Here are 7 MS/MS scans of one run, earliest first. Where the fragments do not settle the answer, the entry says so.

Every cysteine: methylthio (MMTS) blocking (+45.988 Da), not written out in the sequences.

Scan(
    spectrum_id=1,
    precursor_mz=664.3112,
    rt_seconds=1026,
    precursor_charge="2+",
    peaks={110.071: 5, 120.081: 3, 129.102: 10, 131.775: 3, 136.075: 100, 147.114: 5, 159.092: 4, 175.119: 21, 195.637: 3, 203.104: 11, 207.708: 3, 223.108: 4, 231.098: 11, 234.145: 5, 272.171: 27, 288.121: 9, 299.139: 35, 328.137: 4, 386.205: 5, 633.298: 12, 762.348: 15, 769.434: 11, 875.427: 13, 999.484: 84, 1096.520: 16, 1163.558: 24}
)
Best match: TEGYLEGQSADR picked at isotope +2 (0.90)
Modifications: none
Order taken from the database: T1-E2, G7-D11
Annotated peaks: 136.075 -> Imm-Y | 175.119 -> y1 | 203.104 -> a2 | 231.098 -> b2 | 288.121 -> b3 | 633.298 -> y6 | 762.348 -> y7 | 875.427 -> y8

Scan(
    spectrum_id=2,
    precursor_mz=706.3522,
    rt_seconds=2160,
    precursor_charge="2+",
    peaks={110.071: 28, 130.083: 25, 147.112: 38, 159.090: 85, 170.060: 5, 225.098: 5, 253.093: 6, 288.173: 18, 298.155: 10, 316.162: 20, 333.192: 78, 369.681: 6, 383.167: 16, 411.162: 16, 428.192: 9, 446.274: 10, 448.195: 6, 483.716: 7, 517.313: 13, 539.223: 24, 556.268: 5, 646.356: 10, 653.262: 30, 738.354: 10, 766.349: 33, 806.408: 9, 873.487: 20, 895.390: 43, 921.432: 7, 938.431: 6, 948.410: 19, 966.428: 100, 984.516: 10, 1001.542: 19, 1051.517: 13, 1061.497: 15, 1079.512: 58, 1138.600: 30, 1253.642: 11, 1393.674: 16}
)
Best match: SAN(+0.98)HQNIEAIWK (0.98)
Modifications: deamidation on N3
Mass error: +0.5 ppm
Source protein: Vitellogenin (EOD39_12989, A0A662YPP2)
Order taken from the database: S1-N3
Annotated peaks: 110.071 -> Imm-H | 147.112 -> y1 | 159.090 -> Imm-W | 225.098 -> int. N(+0.98)H-CO | 253.093 -> int. N(+0.98)H | 316.162 -> y2-NH3 | 333.192 -> y2 | 383.167 -> a4 | 411.162 -> b4 | 446.274 -> y3 | 448.195 -> b8++ | 483.716 -> b9++ | 517.313 -> y4 | 539.223 -> b5 | 646.356 -> y5 | 653.262 -> b6 | 738.354 -> a7 | 766.349 -> b7 | 873.487 -> y7 | 895.390 -> b8 | 938.431 -> a9 | 948.410 -> b9-H2O | 966.428 -> b9 | 984.516 -> y8-NH3 | 1001.542 -> y8 | 1051.517 -> a10 | 1061.497 -> b10-H2O | 1079.512 -> b10 | 1138.600 -> y9

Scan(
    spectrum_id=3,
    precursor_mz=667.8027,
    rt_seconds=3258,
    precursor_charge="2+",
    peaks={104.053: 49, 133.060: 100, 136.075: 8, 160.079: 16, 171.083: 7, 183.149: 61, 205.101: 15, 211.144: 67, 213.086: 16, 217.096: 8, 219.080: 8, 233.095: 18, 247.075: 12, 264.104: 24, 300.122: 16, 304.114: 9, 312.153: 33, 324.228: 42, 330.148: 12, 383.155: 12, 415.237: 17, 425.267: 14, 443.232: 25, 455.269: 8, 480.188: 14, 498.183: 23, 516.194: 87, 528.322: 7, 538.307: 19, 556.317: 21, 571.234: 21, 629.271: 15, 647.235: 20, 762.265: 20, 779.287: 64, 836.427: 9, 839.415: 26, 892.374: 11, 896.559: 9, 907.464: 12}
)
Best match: MTPILPDSTDMN (0.99)
Modifications: none
Mass error: +1.1 ppm
Source protein: Vitellogenin (EOD39_12989, A0A662YPP2)
Order taken from the database: M1-T2, P6-D10
Annotated peaks: 104.053 -> Imm-M | 133.060 -> y1 | 205.101 -> a2 | 233.095 -> b2 | 247.075 -> y2-NH3 | 264.104 -> y2 | 304.114 -> int. DST | 324.228 -> int. PIL | 330.148 -> b3 | 415.237 -> a4 | 443.232 -> b4 | 516.194 -> int. PDSTD | 528.322 -> a5 | 538.307 -> b5-H2O | 556.317 -> b5 | 647.235 -> int. PDSTDM | 762.265 -> y7-NH3 | 779.287 -> y7 | 892.374 -> y8

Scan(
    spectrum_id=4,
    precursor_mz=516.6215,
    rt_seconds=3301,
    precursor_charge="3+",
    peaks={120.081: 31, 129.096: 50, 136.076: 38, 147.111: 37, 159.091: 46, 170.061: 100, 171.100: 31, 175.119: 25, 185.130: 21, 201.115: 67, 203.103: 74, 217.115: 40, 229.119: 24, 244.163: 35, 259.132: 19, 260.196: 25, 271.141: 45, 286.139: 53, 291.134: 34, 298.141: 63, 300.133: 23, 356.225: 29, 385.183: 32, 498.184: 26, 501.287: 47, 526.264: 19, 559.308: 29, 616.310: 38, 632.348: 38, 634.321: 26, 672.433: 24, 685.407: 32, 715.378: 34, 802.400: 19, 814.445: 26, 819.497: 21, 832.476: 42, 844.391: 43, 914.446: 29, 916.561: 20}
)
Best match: KEAQSSPFVEALLK picked at isotope +1 (0.80) or none of these (0.20)
Annotated peaks: 120.081 -> Imm-F | 147.111 -> y1 | 260.196 -> y2 | 526.264 -> b5-H2O | 672.433 -> y6 | 819.497 -> y7 | 916.561 -> y8

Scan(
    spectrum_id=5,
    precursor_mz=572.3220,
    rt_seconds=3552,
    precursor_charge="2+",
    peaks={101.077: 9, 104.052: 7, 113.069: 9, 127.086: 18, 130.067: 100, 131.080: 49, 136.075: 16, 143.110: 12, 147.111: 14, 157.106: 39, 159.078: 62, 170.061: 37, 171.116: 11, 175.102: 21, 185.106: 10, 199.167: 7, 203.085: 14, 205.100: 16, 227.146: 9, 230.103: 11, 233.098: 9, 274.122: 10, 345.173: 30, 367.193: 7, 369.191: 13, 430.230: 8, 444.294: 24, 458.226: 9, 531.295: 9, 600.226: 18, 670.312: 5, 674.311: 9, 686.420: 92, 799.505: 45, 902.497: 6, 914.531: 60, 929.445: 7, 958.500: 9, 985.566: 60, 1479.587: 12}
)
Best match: SAADLLEVGLR (0.99)
Modifications: none
Mass error: -0.1 ppm
Source protein: Vitellogenin (EOD39_12989, A0A662YPP2)
Order taken from the database: S1-A2, L6-E7, V8-R11
Annotated peaks: 131.080 -> a2 | 159.078 -> b2 | 430.230 -> a5 | 444.294 -> y4 | 458.226 -> b5 | 686.420 -> y6 | 799.505 -> y7 | 914.531 -> y8 | 985.566 -> y9

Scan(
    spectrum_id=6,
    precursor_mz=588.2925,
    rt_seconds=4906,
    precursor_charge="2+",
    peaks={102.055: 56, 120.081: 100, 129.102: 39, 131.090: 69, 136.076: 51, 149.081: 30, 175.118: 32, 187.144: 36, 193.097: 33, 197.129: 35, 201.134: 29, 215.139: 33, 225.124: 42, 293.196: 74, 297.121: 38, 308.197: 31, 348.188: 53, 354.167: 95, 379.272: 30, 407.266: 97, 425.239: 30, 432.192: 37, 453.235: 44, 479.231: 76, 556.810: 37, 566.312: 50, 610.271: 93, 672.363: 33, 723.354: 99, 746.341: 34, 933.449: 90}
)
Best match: ELE(-18.01)VLMMSNK (0.75) or E(-18.01)LEVLMMSNK (0.15)
Annotated peaks, taking the likeliest candidate: 102.055 -> a1 | 129.102 -> y1-H2O | 215.139 -> a2 | 225.124 -> b2-H2O | 297.121 -> y5-NH3++ | 348.188 -> y3 | 354.167 -> b3 | 425.239 -> a4 | 453.235 -> b4 | 479.231 -> y4 | 566.312 -> b5 | 610.271 -> y5 | 723.354 -> y6 | 933.449 -> y8

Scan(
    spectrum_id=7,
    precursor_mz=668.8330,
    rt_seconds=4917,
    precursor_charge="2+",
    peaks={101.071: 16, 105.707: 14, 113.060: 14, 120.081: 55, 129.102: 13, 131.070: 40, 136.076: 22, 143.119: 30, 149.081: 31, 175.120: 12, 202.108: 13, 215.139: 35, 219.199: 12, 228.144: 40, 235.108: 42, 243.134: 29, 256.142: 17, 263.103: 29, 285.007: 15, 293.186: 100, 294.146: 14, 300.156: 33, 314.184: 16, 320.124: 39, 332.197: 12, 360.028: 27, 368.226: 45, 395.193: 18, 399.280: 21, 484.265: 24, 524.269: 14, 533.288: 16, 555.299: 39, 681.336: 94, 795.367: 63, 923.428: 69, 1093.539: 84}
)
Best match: IEGLQCLMNLR picked at isotope +1 (0.99)
Modifications: only the fixed ones
Order taken from the database: I1-E2, C6-L7, M8-L10
Annotated peaks: 101.071 -> Imm-Q | 175.120 -> y1 | 215.139 -> a2 | 243.134 -> b2 | 300.156 -> b3 | 524.269 -> b5-NH3 | 533.288 -> y4 | 795.367 -> y6 | 923.428 -> y7 | 1093.539 -> y9

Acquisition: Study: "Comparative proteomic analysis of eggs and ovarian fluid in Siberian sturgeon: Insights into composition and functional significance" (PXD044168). organism=Acipenser baerii. Enzymatic digestion was performed using trypsin. Which instrument? Orbitrap Exploris 480.